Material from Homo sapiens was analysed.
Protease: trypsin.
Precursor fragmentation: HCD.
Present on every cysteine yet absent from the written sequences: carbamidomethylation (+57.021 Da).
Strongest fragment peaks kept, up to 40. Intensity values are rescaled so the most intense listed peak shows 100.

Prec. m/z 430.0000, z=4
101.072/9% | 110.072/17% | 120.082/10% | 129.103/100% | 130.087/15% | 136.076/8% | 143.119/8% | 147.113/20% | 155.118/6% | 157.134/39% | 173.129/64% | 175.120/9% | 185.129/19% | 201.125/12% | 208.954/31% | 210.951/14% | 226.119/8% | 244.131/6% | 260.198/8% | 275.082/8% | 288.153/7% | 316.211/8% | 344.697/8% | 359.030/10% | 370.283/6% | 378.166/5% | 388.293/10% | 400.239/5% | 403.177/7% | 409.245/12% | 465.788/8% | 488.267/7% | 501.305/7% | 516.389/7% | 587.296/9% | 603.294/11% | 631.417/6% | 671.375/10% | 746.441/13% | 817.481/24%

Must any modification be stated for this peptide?
No, there is none to report.

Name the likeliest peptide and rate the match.
TVKNCLALADDKKLK
How sure: 0.90

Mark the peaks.
147.113 y1
260.198 y2
388.293 y3
516.389 y4
631.417 y5
316.211 y5^2+
746.441 y6
817.481 y7
409.245 y7^2+
465.788 y8^2+
501.305 y9^2+
201.125 b2
603.294 b5
129.103 y1-H2O
130.087 y1-NH3
370.283 y3-H2O
400.239 y7-H2O^2+
173.129 a2
403.177 internal KNC

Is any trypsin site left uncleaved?
The chain stayed uncut after K3, K12 and K13, which makes 3.

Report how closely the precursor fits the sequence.
Theoretical m/z = 429.9974, thus error = +6.1 ppm.